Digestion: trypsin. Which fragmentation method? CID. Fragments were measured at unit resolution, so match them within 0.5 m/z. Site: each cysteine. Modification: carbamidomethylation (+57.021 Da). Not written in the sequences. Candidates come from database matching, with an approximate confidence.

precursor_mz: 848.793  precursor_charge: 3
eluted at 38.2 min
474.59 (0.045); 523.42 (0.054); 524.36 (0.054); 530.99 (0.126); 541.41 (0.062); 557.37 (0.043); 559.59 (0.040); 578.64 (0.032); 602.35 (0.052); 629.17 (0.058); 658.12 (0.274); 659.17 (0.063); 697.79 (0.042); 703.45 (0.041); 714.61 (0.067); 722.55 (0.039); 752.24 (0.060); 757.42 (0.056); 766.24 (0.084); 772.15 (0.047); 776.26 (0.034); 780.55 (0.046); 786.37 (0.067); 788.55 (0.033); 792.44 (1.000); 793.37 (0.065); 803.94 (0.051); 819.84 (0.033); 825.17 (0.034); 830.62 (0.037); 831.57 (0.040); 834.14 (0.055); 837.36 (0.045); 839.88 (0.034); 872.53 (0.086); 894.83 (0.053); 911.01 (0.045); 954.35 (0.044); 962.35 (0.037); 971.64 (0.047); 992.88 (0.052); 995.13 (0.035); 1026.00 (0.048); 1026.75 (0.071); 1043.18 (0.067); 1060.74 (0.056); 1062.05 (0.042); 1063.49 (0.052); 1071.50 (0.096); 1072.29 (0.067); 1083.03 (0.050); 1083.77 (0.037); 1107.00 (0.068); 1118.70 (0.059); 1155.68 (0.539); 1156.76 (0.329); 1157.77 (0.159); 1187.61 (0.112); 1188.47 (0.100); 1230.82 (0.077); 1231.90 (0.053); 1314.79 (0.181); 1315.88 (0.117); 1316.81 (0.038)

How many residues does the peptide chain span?
23 amino acid residues.

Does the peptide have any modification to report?
No, there is none to report.

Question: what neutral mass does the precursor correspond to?
2543.357 Da, obtained as 3 × (m/z − 1.00728).

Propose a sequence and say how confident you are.
#1 AVPILKQETHLPVFVDVTHSTGR | 99%

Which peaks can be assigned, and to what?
[(557.37, "y5"), (658.12, "y12^2"), (757.42, "y7"), (766.24, "b21-18^3 or b21-17^3"), (792.44, "y21^3"), (872.53, "y8"), (971.64, "y9"), (1118.70, "y10"), (1187.61, "y21^2"), (1230.82, "b11"), (1231.90, "b11+i"), (1314.79, "y12"), (1315.88, "y12+i")]

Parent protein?
Protein AroA(G) (aroA, P39912), residues 278 to 300.

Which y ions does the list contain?
y5, y7, y8, y9, y10, y12 and y21.